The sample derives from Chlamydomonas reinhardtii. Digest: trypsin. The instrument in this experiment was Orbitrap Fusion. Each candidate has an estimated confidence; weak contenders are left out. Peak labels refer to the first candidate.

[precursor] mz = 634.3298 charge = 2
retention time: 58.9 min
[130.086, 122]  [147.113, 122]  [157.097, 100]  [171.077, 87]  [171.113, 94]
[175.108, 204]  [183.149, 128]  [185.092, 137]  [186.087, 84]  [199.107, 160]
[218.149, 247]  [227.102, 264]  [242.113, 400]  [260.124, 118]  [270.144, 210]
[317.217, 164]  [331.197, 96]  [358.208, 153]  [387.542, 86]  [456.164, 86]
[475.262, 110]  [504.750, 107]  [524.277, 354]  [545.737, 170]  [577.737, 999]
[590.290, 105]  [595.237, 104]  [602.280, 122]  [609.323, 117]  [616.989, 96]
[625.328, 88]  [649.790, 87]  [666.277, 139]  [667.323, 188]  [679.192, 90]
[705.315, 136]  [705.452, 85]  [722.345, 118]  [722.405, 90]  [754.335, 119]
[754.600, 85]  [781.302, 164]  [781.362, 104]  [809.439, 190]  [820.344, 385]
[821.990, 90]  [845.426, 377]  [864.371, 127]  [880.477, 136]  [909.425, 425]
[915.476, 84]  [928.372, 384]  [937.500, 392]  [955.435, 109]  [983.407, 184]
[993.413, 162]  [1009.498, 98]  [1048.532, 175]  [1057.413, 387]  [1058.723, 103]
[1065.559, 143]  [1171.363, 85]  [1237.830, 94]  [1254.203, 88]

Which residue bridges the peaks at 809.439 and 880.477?
Here the gap is 71.038, a match for alanine (A) with its residue mass of 71.037.

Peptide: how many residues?
12 residues long.

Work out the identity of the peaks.
147.113 -> y1 +K; 317.217 -> y3 +GL; 609.323 -> y5 +YE; 722.405 -> y6 +I; 809.439 -> y7 +S; 880.477 -> y8 +A; 937.500 -> y9 +G; 1065.559 -> y10 +Q; 130.086 -> y1-NH3; 1048.532 -> y10-NH3; 524.277 -> y10-H2O^2; 185.092 -> b2-H2O; 175.108 -> a2; 625.328 -> prec-H2O^2

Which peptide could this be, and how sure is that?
{"TTQGASIYEGLK": "99%"}

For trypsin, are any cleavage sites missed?
The peptide contains none.

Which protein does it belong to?
Flagellar radial spoke protein 6 (RSP6, Q01657), residues 17 to 28.